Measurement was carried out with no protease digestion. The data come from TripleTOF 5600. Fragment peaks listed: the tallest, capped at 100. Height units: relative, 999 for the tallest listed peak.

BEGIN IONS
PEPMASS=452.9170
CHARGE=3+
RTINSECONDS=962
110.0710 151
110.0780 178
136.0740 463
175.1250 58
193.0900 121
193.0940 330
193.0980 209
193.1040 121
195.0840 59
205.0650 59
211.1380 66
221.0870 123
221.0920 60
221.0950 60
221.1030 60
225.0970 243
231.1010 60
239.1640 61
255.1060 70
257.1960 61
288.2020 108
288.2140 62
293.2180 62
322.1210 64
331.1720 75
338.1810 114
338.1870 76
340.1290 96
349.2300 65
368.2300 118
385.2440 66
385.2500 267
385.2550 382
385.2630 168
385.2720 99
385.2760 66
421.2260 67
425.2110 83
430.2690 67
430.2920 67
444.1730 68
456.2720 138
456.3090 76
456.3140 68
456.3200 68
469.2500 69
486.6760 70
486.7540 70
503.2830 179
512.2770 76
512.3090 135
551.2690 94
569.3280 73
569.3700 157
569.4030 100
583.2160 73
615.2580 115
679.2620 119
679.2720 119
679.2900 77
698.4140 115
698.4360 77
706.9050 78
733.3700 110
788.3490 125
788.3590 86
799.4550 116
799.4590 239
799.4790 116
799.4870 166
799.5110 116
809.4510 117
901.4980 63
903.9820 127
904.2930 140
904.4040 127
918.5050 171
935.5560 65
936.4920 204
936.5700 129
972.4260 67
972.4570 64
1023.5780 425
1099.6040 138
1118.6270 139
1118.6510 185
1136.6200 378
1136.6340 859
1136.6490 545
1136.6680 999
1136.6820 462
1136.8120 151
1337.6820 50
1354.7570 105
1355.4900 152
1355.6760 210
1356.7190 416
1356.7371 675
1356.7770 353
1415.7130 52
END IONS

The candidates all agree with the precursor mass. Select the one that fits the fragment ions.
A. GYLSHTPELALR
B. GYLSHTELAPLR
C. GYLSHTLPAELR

B, which is GYLSHTELAPLR. Match counts for b and y ions: 9 for A, 15 for B and 9 for C.

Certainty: 99%
Ion assignments: 175.1250 (y1); 288.2020 (y2); 385.2550 (y3); 456.3090 (y4); 569.3700 (y5); 698.4140 (y6); 799.4590 (y7); 936.4920 (y8); 1023.5780 (y9); 512.2770 (y9(2+)); 1136.6490 (y10); 221.0920 (b2); 788.3590 (b7); 972.4570 (b9); 486.7540 (b9(2+)); 368.2300 (y3-NH3); 918.5050 (y8-H2O); 503.2830 (y9-H2O(2+)); 1118.6270 (y10-H2O); 193.0980 (a2); 1356.7190 (p); 338.1810 (int. LSH); 110.0710 (imm H); 136.0740 (imm Y)